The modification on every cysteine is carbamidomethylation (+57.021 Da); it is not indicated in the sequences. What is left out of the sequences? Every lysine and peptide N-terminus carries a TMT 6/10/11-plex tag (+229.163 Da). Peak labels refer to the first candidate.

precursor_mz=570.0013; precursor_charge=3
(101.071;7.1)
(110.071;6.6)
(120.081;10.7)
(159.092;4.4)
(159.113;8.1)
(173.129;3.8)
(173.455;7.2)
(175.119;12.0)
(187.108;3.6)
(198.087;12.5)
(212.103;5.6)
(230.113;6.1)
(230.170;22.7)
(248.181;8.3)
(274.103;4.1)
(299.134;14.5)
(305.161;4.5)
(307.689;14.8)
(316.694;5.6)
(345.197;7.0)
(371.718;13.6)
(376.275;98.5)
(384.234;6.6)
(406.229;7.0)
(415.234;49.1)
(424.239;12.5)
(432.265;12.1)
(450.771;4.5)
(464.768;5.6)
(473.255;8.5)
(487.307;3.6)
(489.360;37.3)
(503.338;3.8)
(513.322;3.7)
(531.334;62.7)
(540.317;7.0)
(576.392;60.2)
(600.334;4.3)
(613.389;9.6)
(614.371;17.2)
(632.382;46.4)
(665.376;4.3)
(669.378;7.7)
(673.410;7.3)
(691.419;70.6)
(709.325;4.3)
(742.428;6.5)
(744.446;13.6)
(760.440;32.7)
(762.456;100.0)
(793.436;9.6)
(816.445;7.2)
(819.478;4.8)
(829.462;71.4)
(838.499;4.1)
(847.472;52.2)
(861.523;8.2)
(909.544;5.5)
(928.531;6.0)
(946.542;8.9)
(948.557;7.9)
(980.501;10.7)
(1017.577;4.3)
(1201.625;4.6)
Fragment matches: imm. Q = 101.07, internal-SV-CO = 159.11, internal-SV = 187.11, internal-TQ-H2O = 212.10, internal-TQ = 230.11, intact tag = 230.17, internal-ADS = 274.10, y1 = 376.28, b2 = 432.27, y2 = 489.36, a3 = 503.34, b3-H2O = 513.32, b3 = 531.33, y3 = 576.39, b4-H2O = 614.37, b4 = 632.38, y4-H2O = 673.41, y4 = 691.42, b5-H2O = 742.43, y5-H2O = 744.45, b5 = 760.44, y5 = 762.46, a6 = 819.48, b6-H2O = 829.46, b6 = 847.47, y6 = 861.52, b7-H2O = 928.53, b7 = 946.54, y7 = 948.56, b8 = 1017.58, b10-H2O = 1201.63
Assignment: TTVTQSVADSLK
Probability correct: 99%
Mods: only the fixed ones
Precursor error: +0.0 ppm
Share of listed intensity explained: 73%
Protein: UMP-CMP kinase 2, mitochondrial (CMPK2, Q5EBM0)
Protein positions: 266-277
Precursor neutral mass: 1706.982 Da
Apparently also in the isolation window: DQPVFFR, 2+, precursor 569.32. Ions: y1 = 175.12, b2 = 473.26, y5 = 665.38, b4 = 669.38, y6 = 793.44, b5 = 816.45

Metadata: The sample was taken from Homo sapiens. Peptides were generated by digestion with trypsin. Instrument: Orbitrap Fusion; fragmentation: HCD.